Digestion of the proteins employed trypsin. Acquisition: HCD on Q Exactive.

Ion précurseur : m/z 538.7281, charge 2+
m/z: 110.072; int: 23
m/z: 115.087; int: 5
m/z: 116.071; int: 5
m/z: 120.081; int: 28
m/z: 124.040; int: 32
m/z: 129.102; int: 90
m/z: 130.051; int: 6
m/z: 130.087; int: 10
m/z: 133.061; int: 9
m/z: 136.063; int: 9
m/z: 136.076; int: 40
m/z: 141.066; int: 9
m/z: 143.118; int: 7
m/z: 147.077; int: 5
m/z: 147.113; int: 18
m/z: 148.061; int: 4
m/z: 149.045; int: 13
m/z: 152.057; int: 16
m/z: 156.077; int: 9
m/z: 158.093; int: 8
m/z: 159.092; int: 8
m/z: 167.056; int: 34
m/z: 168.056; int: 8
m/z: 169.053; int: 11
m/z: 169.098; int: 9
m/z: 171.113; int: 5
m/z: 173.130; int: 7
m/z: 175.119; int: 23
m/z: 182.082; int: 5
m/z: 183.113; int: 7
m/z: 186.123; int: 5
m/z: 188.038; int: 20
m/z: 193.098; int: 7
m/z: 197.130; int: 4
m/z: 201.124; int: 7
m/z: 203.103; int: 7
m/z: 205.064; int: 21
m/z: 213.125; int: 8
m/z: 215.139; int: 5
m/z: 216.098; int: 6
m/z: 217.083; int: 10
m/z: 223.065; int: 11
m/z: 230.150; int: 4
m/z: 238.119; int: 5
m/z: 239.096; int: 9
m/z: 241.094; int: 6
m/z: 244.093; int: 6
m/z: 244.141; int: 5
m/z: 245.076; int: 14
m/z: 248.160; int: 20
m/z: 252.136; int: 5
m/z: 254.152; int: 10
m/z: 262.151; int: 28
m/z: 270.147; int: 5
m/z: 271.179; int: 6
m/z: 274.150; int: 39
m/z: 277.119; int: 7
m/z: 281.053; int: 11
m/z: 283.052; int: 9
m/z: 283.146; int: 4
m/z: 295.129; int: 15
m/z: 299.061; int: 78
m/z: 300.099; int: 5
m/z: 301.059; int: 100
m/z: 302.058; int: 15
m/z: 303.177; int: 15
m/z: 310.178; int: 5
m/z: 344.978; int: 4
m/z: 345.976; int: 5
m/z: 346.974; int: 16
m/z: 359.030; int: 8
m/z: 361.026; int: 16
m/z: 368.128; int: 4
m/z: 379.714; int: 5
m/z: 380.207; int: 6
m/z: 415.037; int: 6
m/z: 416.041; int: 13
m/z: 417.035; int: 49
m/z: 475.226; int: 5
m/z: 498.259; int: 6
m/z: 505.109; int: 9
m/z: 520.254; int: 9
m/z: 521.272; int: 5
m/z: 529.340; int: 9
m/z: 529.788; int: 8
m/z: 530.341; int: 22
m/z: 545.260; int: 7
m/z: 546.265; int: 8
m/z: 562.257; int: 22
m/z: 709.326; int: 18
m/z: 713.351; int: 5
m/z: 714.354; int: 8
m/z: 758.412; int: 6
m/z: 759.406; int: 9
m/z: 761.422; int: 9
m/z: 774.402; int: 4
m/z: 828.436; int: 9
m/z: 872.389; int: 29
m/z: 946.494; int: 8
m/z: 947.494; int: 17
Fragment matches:
* 120.081 = immonium F
* 136.076 = immonium Y
* 141.066 = b2-64
* 158.093 = y1-17
* 175.119 = y1
* 205.064 = b2
* 238.119 = y5(2+)
* 303.177 = y3
* 368.128 = b3
* 475.226 = y5
* 562.257 = y6
* 709.326 = y7
* 872.389 = y8
Shortlist:
1. GM[Oxidation]YFSGDGAR | confident
PTMs: oxidation on M2; Precursor mass error: +2.2 ppm; Share of listed intensity explained: 17%; Cleavages seen: 6 of 9; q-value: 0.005; Order taken from the database: G1-M2, G6-D7, G8-A9